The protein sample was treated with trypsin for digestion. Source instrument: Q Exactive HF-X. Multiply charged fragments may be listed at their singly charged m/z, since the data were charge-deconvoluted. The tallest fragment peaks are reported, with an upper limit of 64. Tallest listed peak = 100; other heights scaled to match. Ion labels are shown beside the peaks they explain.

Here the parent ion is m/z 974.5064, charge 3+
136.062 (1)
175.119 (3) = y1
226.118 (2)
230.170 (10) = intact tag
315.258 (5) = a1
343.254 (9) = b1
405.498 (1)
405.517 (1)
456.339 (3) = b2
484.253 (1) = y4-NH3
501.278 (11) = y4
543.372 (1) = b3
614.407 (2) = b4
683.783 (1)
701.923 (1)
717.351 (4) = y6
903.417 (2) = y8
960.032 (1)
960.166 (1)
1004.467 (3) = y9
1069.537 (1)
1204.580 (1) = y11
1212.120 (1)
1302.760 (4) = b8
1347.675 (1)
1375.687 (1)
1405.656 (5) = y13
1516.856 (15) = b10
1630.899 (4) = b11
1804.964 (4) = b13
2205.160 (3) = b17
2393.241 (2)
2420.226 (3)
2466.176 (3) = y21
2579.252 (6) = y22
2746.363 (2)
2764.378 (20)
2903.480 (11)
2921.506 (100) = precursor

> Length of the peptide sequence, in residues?
23 residues.

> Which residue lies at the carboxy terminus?
Arginine, R.

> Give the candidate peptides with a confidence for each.
[+229.1629]-IISANGC[+57.0215]K[+229.1629]VDNSSLTGESEPQTR (very strong, 99%)

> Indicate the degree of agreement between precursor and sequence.
Calc. m/z 974.5061, error +0.3 ppm.